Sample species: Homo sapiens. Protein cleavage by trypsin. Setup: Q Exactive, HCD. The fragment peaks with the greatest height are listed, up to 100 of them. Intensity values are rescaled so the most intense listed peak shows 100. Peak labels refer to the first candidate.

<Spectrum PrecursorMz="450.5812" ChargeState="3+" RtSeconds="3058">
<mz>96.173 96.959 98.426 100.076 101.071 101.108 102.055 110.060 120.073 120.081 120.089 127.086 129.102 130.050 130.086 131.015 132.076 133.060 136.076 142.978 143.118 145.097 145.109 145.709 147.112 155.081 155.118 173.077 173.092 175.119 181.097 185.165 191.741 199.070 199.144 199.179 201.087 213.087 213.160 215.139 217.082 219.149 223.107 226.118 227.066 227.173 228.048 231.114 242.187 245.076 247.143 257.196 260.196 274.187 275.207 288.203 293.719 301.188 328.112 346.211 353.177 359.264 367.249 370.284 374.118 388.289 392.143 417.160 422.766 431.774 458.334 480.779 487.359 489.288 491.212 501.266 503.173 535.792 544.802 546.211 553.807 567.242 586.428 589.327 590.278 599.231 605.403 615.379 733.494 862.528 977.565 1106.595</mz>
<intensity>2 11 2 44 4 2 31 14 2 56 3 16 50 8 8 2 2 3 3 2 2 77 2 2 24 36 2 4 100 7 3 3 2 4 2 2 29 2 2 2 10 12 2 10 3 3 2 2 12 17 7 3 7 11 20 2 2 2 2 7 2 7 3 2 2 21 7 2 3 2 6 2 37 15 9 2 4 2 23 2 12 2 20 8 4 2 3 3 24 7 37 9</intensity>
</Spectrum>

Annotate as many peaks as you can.
101.11 = immonium K, 102.06 = immonium E, 120.08 = immonium F, 129.10 = y1-H2O, 130.09 = y1-NH3, 145.10 = a2, 147.11 = y1, 155.08 = b2-H2O, 173.09 = b2, 185.17 = int(VL-CO), 199.14 = int(VV), 201.09 = int(AE), 213.16 = int(VL), 217.08 = int(EN(+0.98)-CO), 219.15 = int(FV-CO), 226.12 = b3-H2O, 227.07 = int(EN(+0.98)-H2O), 242.19 = int(LK), 245.08 = int(EN(+0.98)), 247.14 = int(FV), 257.20 = y2-H2O, 275.21 = y2, 293.72 = y5++, 346.21 = int(FVV), 367.25 = y6++, 374.12 = int(EN(+0.98)E), 388.29 = y3, 392.14 = int(N(+0.98)EF), 422.77 = y7-H2O++, 431.77 = y7++, 480.78 = y8-NH3++, 487.36 = y4, 489.29 = y8++, 491.21 = int(N(+0.98)EFV), 544.80 = y9-H2O++, 553.81 = y9++, 586.43 = y5, 589.33 = y10++, 599.23 = b6-H2O, 733.49 = y6, 862.53 = y7, 977.57 = y8, 1106.60 = y9

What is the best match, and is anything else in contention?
{"TAAEN(+0.98)EFVVLKK": 0.99}

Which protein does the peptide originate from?
Keratin, type II cytoskeletal 79 (KRT79, Q5XKE5), residues 242 to 253; the same sequence is also encoded elsewhere (other genes: 2).